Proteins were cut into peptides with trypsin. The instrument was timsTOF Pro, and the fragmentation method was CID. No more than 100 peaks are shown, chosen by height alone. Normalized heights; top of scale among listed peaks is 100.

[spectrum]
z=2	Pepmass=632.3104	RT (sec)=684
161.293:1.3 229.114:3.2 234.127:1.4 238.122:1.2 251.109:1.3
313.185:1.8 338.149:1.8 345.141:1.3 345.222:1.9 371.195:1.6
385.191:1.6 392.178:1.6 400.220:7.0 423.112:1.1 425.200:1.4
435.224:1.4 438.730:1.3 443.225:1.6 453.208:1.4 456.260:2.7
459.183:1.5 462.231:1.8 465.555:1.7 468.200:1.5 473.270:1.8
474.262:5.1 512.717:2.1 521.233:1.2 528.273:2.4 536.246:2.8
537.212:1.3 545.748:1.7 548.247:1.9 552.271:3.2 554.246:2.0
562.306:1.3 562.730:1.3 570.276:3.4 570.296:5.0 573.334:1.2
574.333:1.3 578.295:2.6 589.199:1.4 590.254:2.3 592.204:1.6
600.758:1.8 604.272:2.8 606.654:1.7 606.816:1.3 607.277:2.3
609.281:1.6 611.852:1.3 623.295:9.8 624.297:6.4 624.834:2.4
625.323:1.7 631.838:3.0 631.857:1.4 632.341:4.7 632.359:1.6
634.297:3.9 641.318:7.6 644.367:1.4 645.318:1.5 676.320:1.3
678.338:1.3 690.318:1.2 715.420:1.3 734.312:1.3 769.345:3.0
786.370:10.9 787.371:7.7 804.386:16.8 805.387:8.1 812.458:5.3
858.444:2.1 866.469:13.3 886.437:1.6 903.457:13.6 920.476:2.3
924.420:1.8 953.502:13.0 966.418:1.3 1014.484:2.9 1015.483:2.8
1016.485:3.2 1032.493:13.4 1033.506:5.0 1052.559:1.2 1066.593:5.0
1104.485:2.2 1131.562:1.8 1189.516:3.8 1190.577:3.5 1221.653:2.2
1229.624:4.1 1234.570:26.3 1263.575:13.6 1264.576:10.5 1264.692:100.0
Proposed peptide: QGPTSVAYVEVN, almost certain, 99%
Modifications: none | Chemical formula: C55H86N14O20 | Calculated monoisotopic mass: 1262.6143 Da | Precursor error: -6.4 ppm | Intensity explained: 26% | Observed mass: 1262.606 Da | Residues the ladder does not order: Q1-V6
Labelled peaks: 804.386 (b8), 903.457 (b9), 1032.493 (b10), 786.370 (b8-H2O), 623.295 (y5), 805.387 (b8+i), 787.371 (b8-H2O+i), 641.318 (b7), 624.297 (y5+i), 570.296 (b6), 552.271 (b6-H2O), 1016.485 (b10-H2O+2i), 1014.484 (b10-H2O), 1015.483 (b10-H2O+i), 1131.562 (b11), 392.178 (internal YVE), 886.437 (b9-NH3), 453.208 (b5-H2O), 676.320 (y6-H2O)